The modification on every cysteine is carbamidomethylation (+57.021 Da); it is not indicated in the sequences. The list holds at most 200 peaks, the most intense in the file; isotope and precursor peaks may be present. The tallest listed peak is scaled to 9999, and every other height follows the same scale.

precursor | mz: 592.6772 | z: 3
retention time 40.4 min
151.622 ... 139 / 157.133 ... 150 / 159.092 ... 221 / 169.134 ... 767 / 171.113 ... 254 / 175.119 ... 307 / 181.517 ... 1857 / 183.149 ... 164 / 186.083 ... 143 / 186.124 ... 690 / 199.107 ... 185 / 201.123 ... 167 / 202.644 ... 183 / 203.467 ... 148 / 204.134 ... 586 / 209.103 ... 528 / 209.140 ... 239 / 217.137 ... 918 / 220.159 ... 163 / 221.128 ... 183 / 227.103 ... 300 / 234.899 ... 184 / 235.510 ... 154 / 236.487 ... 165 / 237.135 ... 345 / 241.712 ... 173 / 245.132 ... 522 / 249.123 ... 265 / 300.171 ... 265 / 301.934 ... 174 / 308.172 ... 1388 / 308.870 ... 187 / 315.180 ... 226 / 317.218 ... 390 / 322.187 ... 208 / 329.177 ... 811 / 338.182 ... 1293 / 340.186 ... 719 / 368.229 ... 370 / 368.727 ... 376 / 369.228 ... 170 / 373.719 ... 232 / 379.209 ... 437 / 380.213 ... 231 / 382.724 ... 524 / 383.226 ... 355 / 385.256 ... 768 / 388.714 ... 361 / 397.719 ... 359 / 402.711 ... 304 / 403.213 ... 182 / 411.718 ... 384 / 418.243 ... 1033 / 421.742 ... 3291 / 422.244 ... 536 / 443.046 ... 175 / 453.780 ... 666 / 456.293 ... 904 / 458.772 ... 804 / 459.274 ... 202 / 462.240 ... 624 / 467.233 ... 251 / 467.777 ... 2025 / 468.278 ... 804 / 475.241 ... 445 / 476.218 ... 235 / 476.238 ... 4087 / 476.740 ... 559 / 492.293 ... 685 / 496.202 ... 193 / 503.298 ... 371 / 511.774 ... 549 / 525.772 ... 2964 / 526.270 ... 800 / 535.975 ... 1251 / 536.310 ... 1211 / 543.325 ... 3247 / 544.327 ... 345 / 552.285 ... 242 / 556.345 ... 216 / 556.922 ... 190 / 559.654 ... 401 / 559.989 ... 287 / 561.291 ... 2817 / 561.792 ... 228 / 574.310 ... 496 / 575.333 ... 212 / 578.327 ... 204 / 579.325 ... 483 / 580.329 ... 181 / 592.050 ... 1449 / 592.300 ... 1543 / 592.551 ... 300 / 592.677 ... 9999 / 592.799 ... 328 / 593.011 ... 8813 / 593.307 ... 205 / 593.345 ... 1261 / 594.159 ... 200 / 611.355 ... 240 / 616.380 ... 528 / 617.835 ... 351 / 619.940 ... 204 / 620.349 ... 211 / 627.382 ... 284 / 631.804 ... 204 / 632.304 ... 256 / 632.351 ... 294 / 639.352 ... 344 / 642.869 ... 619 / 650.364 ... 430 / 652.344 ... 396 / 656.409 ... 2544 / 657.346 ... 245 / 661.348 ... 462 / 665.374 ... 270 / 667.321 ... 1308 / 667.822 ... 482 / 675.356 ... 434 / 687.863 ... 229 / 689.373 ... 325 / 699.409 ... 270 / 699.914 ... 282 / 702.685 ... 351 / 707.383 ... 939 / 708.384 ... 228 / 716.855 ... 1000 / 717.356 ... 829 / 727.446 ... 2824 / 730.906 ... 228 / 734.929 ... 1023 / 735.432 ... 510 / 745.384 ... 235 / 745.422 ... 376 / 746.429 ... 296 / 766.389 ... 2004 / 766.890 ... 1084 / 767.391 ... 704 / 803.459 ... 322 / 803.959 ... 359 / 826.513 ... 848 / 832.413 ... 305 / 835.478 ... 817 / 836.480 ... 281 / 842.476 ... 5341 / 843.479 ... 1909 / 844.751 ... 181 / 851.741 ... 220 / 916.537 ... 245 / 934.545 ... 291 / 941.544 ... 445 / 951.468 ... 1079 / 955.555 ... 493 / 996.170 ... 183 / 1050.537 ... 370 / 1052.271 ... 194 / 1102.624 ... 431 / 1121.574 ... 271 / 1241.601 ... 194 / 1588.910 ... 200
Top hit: VAHALSAGKVPELWLGK
Certainty: firm
Molecular formula: C83H134N22O21 | Calculated monoisotopic mass: 1775.0094 Da | Matched intensity: 48% | Bond coverage: 15 of 16 | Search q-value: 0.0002
Assignments: y2 = 204.134 | y3 = 317.218 | y4 = 503.298 | y5 = 616.380 | y6 = 745.422 | y7 = 842.476 | y7^2+ = 421.742 | y8 = 941.544 | y12^2+ = 642.869 | y13^2+ = 699.409 | y14^2+ = 734.929 | y15^2+ = 803.459 | y15^3+ = 535.975 | y16^3+ = 559.654 | b2 = 171.113 | b3 = 308.172 | b4 = 379.209 | b5 = 492.293 | b6 = 579.325 | b7 = 650.364 | b8 = 707.383 | b9 = 835.478 | b9^2+ = 418.243 | b10 = 934.545 | b10^2+ = 467.777 | y2-H2O = 186.124 | b7-H2O = 632.351 | b8-H2O = 689.373 | b10-H2O = 916.537 | b10-H2O^2+ = 458.772 | parent^3+ = 592.677 | int(HAL) = 322.187 | int(PEL) = 340.186 | int(PELW) = 526.270 | int(PELWL) = 639.352 | imm(W) = 159.092 | b4 isotope = 380.213 | y7^2+ isotope = 422.244 | b10-H2O^2+ isotope = 459.274 | b10^2+ isotope = 468.278 | y15^3+ isotope = 536.310 | y16^3+ isotope = 559.989 | b6 isotope = 580.329 | parent^3+ isotope = 593.011 | parent^3+ 2nd isotope = 593.345 | y13^2+ isotope = 699.914 | b8 isotope = 708.384 | y14^2+ isotope = 735.432 | y6 isotope = 746.429 | y15^2+ isotope = 803.959 | b9 isotope = 836.480 | y7 isotope = 843.479

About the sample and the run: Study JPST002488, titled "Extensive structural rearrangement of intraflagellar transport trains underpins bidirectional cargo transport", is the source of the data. The material is from Chlamydomonas reinhardtii. The sample: strain: CC-4422 (dhc1b-3, mt+); genotype: dhc1b-3 temperature-sensitive dynein-2 heavy chain mutant; material: cilia; treatment: 34 °C for 10 hours, in situ DSSO cross-linking; medium: Tris-acetate-phosphate (TAP); extract: DSSO cross-linked peptides, size exclusion chromatography fraction; fraction: SEC C4. The digestion used trypsin. The peptides were measured on Orbitrap Eclipse.